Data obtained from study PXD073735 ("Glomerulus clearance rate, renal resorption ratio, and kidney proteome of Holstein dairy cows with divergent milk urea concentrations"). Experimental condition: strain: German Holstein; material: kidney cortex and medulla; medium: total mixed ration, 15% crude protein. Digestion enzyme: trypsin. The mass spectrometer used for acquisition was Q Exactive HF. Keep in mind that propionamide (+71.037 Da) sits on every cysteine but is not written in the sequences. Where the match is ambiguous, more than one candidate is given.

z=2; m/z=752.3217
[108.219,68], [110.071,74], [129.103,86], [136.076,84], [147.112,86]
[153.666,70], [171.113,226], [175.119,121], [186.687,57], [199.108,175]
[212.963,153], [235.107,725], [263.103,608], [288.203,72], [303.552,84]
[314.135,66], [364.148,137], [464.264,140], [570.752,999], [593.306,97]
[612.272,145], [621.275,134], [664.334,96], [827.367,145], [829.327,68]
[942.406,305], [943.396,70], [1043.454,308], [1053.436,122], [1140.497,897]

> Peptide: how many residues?
It has 13 residues.

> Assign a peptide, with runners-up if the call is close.
* DFTPTDM(diox)AEFAAR | 90%

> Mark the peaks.
y(10)++ = 570.752; y(10) = 1140.497; a(2) = 235.107; b(2) = 263.103; y(9) = 1043.454; y(8) = 942.406; TP-CO internal = 171.113; TP internal = 199.108; y(7) = 827.367; y(11)-H2O++ = 612.272; y(4) = 464.264; b(3) = 364.148; y(11)++ = 621.275; y(1) = 175.119; y(5) = 593.306; y(6) = 664.334; PTD internal = 314.135

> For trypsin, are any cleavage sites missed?
Zero missed sites.

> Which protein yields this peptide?
3-ketoacyl-CoA thiolase, mitochondrial (ACAA2, Q3T0R7), residues 26 to 38.

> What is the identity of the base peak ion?
For m/z 570.752, the assignment is y(10)++: the last 10 residues (PTDMAEFAAR), charge 2+.